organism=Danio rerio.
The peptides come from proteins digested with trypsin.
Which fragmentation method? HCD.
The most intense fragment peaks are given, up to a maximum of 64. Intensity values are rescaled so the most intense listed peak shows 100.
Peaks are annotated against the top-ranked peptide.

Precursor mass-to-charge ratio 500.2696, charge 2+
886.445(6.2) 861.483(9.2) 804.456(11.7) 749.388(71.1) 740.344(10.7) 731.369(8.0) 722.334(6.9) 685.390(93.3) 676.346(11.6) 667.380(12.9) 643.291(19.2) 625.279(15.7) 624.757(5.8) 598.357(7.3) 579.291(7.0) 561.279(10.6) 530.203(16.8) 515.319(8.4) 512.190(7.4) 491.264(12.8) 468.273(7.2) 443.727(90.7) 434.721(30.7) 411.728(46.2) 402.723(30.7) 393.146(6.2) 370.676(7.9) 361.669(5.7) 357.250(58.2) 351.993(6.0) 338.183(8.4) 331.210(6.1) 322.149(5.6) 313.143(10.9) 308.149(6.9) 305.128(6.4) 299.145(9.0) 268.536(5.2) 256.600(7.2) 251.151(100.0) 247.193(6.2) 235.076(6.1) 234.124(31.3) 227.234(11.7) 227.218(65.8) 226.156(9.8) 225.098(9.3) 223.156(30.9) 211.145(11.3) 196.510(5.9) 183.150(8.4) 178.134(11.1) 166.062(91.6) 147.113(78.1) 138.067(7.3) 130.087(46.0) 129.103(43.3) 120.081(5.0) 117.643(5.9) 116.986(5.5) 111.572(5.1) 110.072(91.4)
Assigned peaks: 251.151 (b2), 685.390 (y7-CH4SO), 110.072 (imm H), 443.727 (y8 2+), 147.113 (y1), 749.388 (y7), 357.250 (y3), 411.728 (y8-CH4SO 2+), 130.087 (y1-NH3), 129.103 (y1-H2O), 223.156 (a2), 434.721 (y8-H2O 2+), 643.291 (b6), 625.279 (b6-H2O), 491.264 (p-H2O 2+), 676.346 (b7-CH4SO), 211.145 (internal PL), 313.143 (b6-H2O 2+), 740.344 (b7), 225.098 (internal HS), 338.183 (b3), 515.319 (y5), 183.150 (internal PL-CO), 370.676 (b7 2+), 598.357 (y6-CH4SO), 468.273 (p-CH4SO 2+), 579.291 (b6-CH4SO), 722.334 (b7-H2O), 886.445 (y8), 393.146 (internal SM(ox)GT), 235.076 (internal SM(ox)), 361.669 (b7-H2O 2+), 322.149 (b6 2+)
Peptide: IHSM(ox)GTPLK
Conf.: 99%
Molecular formula: C43H74N12O13S
Calculated monoisotopic mass: 998.5219 Da
Bond coverage: 7 of 8
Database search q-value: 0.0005
Protein's organism: Danio rerio
Observed mass: 998.525 Da